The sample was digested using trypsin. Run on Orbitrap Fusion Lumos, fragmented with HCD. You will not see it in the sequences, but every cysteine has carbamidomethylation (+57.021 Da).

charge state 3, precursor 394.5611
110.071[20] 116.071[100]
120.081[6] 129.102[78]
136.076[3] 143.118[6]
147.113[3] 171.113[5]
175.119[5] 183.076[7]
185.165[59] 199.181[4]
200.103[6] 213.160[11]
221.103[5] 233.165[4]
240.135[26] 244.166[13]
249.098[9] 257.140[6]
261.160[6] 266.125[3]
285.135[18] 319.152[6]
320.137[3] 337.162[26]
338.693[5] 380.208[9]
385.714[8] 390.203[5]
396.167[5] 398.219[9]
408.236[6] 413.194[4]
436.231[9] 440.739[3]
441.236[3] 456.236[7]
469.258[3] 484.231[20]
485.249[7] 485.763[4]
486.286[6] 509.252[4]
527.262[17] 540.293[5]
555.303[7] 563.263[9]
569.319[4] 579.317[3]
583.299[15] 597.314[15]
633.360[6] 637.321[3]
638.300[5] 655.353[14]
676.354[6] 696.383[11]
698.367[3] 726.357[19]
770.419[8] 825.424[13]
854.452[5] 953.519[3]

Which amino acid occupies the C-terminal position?
P (proline).

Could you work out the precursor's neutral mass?
1180.661 Da. Working: subtract the proton mass 1.00728 from the m/z, then multiply by 3.

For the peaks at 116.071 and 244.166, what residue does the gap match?
Taking the difference yields 128.095, in agreement with lysine (K), residue mass 128.095.

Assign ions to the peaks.
y1+ +P: 116.07
y2+ +K: 244.17
y5+ +FLE: 633.36
y6+ +H: 770.42
y6++: 385.71
b2+ +IV: 213.16
b6+: 696.38
y7-H2O++: 440.74
a2+: 185.17
int AQH: 337.16
int FLE: 390.20
int HFL: 398.22
int QHF: 413.19
int VAQH: 436.23
int AQHF: 484.23
int HFLE: 527.26
immonium H: 110.07
immonium F: 120.08

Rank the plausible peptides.
IVAQHFLEKP
Certainty: 0.99

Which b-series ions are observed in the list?
b2 and b6.

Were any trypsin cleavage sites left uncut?
None.

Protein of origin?
Oxalate--CoA ligase (AAE3, Q9SMT7), residues 505 to 514; the same sequence is also encoded elsewhere (other genes: 2).